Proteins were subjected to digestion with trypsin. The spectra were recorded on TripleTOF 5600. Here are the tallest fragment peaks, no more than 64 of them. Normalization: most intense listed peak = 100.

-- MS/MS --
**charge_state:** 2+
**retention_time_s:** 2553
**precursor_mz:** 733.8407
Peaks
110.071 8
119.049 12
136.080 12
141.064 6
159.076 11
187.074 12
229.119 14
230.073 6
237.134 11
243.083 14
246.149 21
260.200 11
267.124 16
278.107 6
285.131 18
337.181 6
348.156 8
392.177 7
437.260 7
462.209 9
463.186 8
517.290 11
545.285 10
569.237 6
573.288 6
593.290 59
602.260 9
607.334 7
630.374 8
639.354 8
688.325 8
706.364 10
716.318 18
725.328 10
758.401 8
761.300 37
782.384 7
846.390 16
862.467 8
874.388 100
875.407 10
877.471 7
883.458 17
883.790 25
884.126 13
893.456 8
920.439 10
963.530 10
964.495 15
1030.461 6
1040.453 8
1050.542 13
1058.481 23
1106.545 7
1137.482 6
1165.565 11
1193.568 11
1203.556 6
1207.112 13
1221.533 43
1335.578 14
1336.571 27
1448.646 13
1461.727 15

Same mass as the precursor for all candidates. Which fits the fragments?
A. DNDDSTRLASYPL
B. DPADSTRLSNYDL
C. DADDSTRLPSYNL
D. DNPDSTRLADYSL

Chosen: C (DADDSTRLPSYNL).

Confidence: almost certain, 99%
Peaks accounted for: 246.149 [y2]; 593.290 [y5]; 706.364 [y6]; 862.467 [y7]; 963.530 [y8]; 1050.542 [y9]; 1165.565 [y10]; 187.074 [b2]; 761.300 [b7]; 874.388 [b8]; 1058.481 [b10]; 1221.533 [b11]; 1335.578 [b12]; 229.119 [y2-NH3]; 392.177 [y3-NH3]; 1040.453 [b10-H2O]; 602.260 [b11-H2O 2+]; 159.076 [a2]; 846.390 [a8]; 725.328 [prec-NH3 2+]; 348.156 [int PSY]